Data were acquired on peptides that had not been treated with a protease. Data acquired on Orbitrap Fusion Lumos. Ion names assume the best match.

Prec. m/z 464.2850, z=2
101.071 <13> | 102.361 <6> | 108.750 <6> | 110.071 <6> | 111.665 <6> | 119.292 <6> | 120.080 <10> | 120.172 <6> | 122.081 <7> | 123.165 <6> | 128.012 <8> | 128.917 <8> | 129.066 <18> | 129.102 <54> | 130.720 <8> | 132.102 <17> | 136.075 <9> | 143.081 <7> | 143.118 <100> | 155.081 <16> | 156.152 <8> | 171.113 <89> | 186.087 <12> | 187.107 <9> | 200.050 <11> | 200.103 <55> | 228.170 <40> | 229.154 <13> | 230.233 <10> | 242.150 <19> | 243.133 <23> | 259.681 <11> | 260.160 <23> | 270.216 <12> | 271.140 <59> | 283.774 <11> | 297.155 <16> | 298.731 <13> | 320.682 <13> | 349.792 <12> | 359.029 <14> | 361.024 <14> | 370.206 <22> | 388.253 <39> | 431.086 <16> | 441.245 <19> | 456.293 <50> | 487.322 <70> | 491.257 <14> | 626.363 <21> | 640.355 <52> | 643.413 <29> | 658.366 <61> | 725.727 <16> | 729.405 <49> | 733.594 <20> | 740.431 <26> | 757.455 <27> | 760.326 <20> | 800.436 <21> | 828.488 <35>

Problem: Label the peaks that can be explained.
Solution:
  132.102 y1 +L
  260.160 y2 +Q
  388.253 y3 +K
  487.322 y4 +V
  643.413 y6 +GV
  757.455 y7 +N
  828.488 y8 +A
  171.113 b2 +VA
  441.245 b5 +NGV
  242.150 y2-H2O
  243.133 y2-NH3
  740.431 y7-NH3
  143.118 a2
  271.140 int. NGV
  370.206 int. NGVV
  101.071 Imm-Q

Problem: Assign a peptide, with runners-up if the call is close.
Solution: VANGVVKQL (prob. 0.99)

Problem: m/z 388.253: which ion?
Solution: m/z 388.253 is due to y3, that is, the last 3 residues (KQL), charge 1+.

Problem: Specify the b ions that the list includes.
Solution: b2 and b5.